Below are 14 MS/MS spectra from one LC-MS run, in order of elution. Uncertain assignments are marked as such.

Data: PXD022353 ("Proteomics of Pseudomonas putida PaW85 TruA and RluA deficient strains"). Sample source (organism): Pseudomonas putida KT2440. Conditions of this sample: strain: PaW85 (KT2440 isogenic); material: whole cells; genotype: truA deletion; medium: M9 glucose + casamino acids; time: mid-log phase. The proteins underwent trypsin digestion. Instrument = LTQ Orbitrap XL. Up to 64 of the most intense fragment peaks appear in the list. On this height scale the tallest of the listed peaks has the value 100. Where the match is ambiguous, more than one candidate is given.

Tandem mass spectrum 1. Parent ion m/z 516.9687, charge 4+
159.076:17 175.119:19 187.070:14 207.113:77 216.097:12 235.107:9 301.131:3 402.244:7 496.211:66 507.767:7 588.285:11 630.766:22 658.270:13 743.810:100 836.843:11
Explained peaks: 743.810: y12++ | 207.113: a2 | 496.211: y12+++ | 630.766: y10++ | 175.119: y1 | 159.076: internal SA | 187.070: internal GE | 658.270: y5 | 216.097: internal SAG | 836.843: y14++ | 235.107: b2
Top hit: AYSAGEPEAC[Carbamidomethyl]KQDHC[Carbamidomethyl]ADR, 90%
Theoretical neutral mass: 2063.8425 Da | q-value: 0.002 | Protein match: Uncharacterized protein (PP_1246, Q88NG3) | Location: 562-579

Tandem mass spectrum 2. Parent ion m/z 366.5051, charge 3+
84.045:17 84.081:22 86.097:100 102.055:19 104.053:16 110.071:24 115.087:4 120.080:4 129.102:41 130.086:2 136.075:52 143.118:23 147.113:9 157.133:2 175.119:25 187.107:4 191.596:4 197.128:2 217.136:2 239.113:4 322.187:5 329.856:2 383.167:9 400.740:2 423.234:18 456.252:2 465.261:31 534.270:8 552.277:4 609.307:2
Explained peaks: 136.075: imm(Y) | 175.119: y1 | 110.071: imm(H) | 102.055: imm(E) | 423.234: y3 | 84.045: imm(E-H2O) | 383.167: b4 | 534.270: y4-H2O | 322.187: y2 | 120.080: imm(F) | 552.277: y4 | 239.113: b2
Top hit: HTGSYETFR, 99%
Theoretical neutral mass: 1096.4938 Da | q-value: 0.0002 | Protein match: Transcription termination/antitermination protein NusA (nusA, Q88DV6) | Location: 52-60

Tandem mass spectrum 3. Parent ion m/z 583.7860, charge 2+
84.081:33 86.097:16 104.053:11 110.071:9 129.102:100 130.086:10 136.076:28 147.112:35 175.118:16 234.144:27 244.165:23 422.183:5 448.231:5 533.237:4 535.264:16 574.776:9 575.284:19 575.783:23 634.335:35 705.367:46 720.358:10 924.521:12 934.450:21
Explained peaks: 705.367: y6 | 634.335: y5 | 84.081: imm(K-NH3) | 535.264: y4 | 175.118: y1 | 86.097: imm(L/I) | 104.053: imm(M) | 574.776: prec-H2O++ | 422.183: y3 | 533.237: b5
Top hit: MSDKAVLSC[Carbamidomethyl]R, 99%
Theoretical neutral mass: 1165.5584 Da | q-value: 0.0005 | Protein match: Lipoprotein-releasing system ATP-binding protein LolD (lolD, Q88KY4) | Location: 1-10

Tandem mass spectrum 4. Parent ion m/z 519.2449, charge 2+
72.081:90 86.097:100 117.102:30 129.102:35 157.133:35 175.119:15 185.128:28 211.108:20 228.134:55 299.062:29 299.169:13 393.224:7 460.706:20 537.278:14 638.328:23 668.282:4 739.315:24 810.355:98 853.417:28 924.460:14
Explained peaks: 810.355: y7 | 72.081: imm(V) | 228.134: b2 | 739.315: y6 | 460.706: y8-H2O++ | 211.108: b2-NH3 | 175.119: y1 | 299.169: b3 | 393.224: y3 | 668.282: y5
Top hit: VQAAC[Carbamidomethyl]DFAR, 99%
Theoretical neutral mass: 1036.4760 Da | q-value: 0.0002 | Protein match: Carbamate kinase (arcC, Q88P54) | Location: 265-273

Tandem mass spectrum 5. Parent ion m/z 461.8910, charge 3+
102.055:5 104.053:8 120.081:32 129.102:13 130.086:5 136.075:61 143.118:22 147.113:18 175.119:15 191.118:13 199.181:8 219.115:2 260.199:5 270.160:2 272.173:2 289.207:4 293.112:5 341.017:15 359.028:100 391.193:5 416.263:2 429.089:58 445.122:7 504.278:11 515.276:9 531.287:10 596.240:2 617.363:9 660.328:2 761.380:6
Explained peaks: 120.081: imm(F) | 175.119: y1 | 191.118: a2 | 531.287: y4 | 104.053: imm(M) | 761.380: y6 | 391.193: b4 | 102.055: imm(E) | 416.263: y3 | 660.328: y5 | 219.115: b2
Top hit: AFATTMTEDLQR, 99%
Theoretical neutral mass: 1382.6500 Da | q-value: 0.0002 | Protein match: Aspartate ammonia-lyase (aspA, Q88C45) | Location: 211-222

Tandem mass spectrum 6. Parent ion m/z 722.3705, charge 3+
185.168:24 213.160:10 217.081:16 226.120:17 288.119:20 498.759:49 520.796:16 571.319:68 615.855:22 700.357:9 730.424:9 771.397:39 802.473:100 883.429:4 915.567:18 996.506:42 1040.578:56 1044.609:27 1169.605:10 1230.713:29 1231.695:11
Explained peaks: 571.319: y5 | 498.759: y9++ | 996.506: y9 | 771.397: y7 | 288.119: b3 | 226.120: internal PQ | 217.081: b2 | 700.357: y6
Top hit: TDALNWKPAATPQAEPIEGR, 90%
Theoretical neutral mass: 2164.0913 Da | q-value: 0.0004 | Protein match: Acetyltransferase, GNAT family (PP_5345, Q88C38) | Location: 2-21

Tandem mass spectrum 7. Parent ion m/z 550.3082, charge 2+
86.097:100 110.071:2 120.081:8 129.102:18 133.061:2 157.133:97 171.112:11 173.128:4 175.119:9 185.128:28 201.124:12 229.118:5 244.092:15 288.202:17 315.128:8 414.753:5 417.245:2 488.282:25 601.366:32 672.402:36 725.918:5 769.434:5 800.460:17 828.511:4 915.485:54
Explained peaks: 86.097: imm(L/I) | 157.133: a2 | 915.485: y8 | 672.402: y6 | 601.366: y5 | 185.128: b2 | 488.282: y4 | 288.202: y2 | 800.460: y7 | 244.092: internal DQ | 201.124: internal ID-CO | 175.119: y1 | 315.128: internal DQA | 229.118: internal ID | 417.245: y3
Top hit: AIDQALAELR, 99%
Theoretical neutral mass: 1098.6033 Da | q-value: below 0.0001 | Protein match: Methyl-accepting chemotaxis protein McpQ (mcpQ, Q88D09) | Location: 202-211

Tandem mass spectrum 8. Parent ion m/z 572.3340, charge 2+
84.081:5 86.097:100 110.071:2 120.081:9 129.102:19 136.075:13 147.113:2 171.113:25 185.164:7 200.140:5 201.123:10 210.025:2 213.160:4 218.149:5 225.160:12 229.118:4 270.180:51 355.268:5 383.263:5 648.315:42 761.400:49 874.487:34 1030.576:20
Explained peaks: 86.097: imm(L/I) | 270.180: b3 | 761.400: y7 | 648.315: y6 | 874.487: y8 | 171.113: b2 | 1030.576: y10 | 129.102: y1-H2O | 201.123: y2-NH3 | 185.164: internal VL-CO | 84.081: imm(K-NH3) | 383.263: b4 | 355.268: a4 | 200.140: y2-H2O | 218.149: y2 | 213.160: internal VL | 229.118: internal DL | 147.113: y1
Top hit: IGVLLSDDLAK, 99%
Theoretical neutral mass: 1142.6547 Da | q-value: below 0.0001 | Protein match: 4-hydroxy-tetrahydrodipicolinate reductase (dapB, Q88DU4) | Location: 54-64

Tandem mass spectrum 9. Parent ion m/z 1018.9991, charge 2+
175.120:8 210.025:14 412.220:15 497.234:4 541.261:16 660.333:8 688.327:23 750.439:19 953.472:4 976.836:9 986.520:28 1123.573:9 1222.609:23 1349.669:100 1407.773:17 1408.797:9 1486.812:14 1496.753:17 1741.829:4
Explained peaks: 1349.669: y13 | 688.327: b6 | 1496.753: y14 | 541.261: b5 | 412.220: b4 | 1123.573: y11 | 175.120: y1 | 660.333: a6 | 953.472: y9
Top hit: [Gln->pyro-Glu]-QTKAEFPEGIASYGTDALR, 90%
Theoretical neutral mass: 2035.9851 Da | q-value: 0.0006 | Protein match: Valine--tRNA ligase (valS, Q88P76) | Location: 594-612

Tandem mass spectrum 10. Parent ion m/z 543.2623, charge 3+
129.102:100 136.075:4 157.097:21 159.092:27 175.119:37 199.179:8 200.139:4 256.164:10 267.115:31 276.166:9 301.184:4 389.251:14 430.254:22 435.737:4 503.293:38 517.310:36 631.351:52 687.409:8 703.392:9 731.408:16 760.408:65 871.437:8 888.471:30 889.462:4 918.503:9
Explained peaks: 760.408: y6 | 175.119: y1 | 517.310: y4 | 267.115: a2 | 888.471: y7 | 159.092: imm(W) | 389.251: y3 | 276.166: y2 | 703.392: y5 | 871.437: y7-NH3 | 136.075: imm(Y) | 435.737: y7-H2O++
Top hit: MYGGSMIQGWQITR, 99%
Theoretical neutral mass: 1626.7647 Da | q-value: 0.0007 | Protein match: Uncharacterized protein (PP_5641, A0A140FWJ4) | Location: 55-68

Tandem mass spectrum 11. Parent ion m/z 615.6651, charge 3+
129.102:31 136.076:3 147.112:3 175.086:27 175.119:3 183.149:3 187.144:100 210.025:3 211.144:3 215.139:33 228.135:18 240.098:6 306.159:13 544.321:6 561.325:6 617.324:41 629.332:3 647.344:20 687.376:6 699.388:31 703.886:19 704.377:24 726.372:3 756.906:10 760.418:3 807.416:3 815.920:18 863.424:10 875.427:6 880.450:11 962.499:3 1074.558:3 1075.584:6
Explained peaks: 187.144: a2 | 215.139: b2 | 129.102: y1-H2O | 815.920: y14++ | 863.424: y7 | 687.376: y12++ | 1075.584: y9 | 147.112: y1 | 629.332: y11-NH3++ | 962.499: y8 | 807.416: y14-NH3++ | 726.372: y6
Top hit: TIEQVQAIVHWANAHK, 90%
Theoretical neutral mass: 1843.9693 Da | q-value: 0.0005 | Protein match: D-2-hydroxyglutarate dehydrogenase (PP_5154, Q88CM6) | Location: 39-54

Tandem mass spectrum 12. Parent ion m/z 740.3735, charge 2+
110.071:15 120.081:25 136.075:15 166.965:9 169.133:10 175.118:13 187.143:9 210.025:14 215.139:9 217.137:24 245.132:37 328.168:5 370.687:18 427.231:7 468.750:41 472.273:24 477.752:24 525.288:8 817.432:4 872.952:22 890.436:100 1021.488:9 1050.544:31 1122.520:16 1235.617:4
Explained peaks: 890.436: y8 | 245.132: b2 | 217.137: a2 | 1122.520: y10 | 175.118: y1 | 215.139: internal LT | 187.143: internal LT-CO | 1021.488: y9 | 1235.617: y11
Top hit: LMLTMPASMSLER, 65%; or LMLTMPASMSIER, 20%

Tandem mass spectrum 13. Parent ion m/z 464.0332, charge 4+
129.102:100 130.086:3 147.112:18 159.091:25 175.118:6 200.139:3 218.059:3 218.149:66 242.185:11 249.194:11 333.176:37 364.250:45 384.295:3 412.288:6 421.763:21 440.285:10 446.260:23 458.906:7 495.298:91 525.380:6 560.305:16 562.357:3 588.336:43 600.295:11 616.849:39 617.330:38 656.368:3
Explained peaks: 129.102: y1-H2O | 218.149: y2 | 617.330: y6 | 333.176: y3 | 446.260: y4 | 147.112: y1 | 560.305: y5 | 242.185: b2 | 600.295: y6-NH3 | 525.380: b5 | 412.288: b4 | 562.357: b10++ | 130.086: y1-NH3 | 200.139: y2-H2O | 384.295: a4 | 656.368: y12-NH3++
Top hit: IKLGLLDKLELGNLDAK, 99%
Theoretical neutral mass: 1852.1033 Da | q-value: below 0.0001 | Protein match: GDP-mannose 4,6-dehydratase (gmd, Q88LX8) | Location: 213-229

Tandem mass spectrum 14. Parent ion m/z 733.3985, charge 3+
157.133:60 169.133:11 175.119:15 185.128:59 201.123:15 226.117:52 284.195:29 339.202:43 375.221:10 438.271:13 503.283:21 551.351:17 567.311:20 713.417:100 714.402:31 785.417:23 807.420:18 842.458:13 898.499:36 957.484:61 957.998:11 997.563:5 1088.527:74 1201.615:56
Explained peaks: 713.417: y7 | 1088.527: y10 | 957.484: y9 | 157.133: a2 | 185.128: b2 | 1201.615: y11 | 226.117: internal PQ | 339.202: internal PQL | 898.499: b8 | 284.195: b3 | 785.417: b7 | 503.283: y5 | 567.311: internal PLGALD | 551.351: internal PQLVL | 842.458: y8 | 438.271: internal PQLV | 957.998: y17++ | 375.221: y3 | 997.563: b9
Top hit: ALVFEPQLVLMDEPLGALDK, 99%
Theoretical neutral mass: 2197.1704 Da | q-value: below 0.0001 | Protein match: Spermidine/putrescine import ATP-binding protein PotA (potA, Q88QS7) | Location: 159-178